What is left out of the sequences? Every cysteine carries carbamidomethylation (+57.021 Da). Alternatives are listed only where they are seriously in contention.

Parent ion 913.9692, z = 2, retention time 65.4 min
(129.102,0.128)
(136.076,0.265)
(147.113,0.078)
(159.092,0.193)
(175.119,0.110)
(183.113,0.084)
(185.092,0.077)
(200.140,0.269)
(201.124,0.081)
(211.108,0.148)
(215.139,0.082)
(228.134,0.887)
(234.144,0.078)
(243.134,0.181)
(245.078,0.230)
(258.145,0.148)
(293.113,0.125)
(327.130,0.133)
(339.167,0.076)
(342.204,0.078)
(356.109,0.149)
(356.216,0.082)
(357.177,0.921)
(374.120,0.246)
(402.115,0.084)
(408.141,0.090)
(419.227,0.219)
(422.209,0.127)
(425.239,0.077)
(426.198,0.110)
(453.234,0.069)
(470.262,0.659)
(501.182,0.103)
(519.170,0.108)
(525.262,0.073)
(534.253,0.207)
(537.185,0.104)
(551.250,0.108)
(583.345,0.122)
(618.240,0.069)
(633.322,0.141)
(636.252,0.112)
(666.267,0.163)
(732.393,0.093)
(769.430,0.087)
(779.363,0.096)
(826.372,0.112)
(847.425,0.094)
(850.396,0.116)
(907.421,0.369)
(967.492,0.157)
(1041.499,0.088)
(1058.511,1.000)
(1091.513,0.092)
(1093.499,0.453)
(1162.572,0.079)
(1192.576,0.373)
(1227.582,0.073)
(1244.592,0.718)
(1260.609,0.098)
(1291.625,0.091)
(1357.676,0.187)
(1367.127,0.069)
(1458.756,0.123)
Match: NLELIWPNDVVDGSQK
Estimated confidence: 99%
Molecular formula: C81H127N21O27 | Calculated monoisotopic mass: 1825.9210 Da | Precursor error: +1.5 ppm | Share of listed intensity explained: 58% | Backbone bonds with an ion: 11 of 15 | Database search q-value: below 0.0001 | Precursor neutral mass: 1825.924 Da | Order not shown by the fragments: N1-L2, P7-N8, G13-Q15
Fragment annotation:
m/z 129.102: y1-H2O
m/z 147.113: y1
m/z 159.092: imm W
m/z 200.140: a2
m/z 211.108: b2-NH3
m/z 215.139: int(LE-CO)
m/z 228.134: b2
m/z 243.134: int(LE)
m/z 258.145: y2-NH3
m/z 327.130: int(PND)
m/z 339.167: b3-H2O
m/z 356.216: int(LEL)
m/z 357.177: b3
m/z 419.227: y4
m/z 426.198: int(PNDV)
m/z 453.234: b4-NH3
m/z 470.262: b4
m/z 534.253: y5
m/z 583.345: b5
m/z 633.322: y6
m/z 732.393: y7
m/z 769.430: b6
m/z 847.425: y8
m/z 1058.511: y10
m/z 1244.592: y11
m/z 1357.676: y12
Likely interfering peptide: EDEYVVWGAIDEGMSK/2 at m/z 914.41, with y2 234.144, b2 245.078, b3 374.120, y4 422.209, b4 537.185, y5 551.250, b5 636.252, y7 779.363, y8 850.396, y9 907.421, y10 1093.499, y11 1192.576

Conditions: The peptides result from digestion with trypsin. Fragmentation = HCD.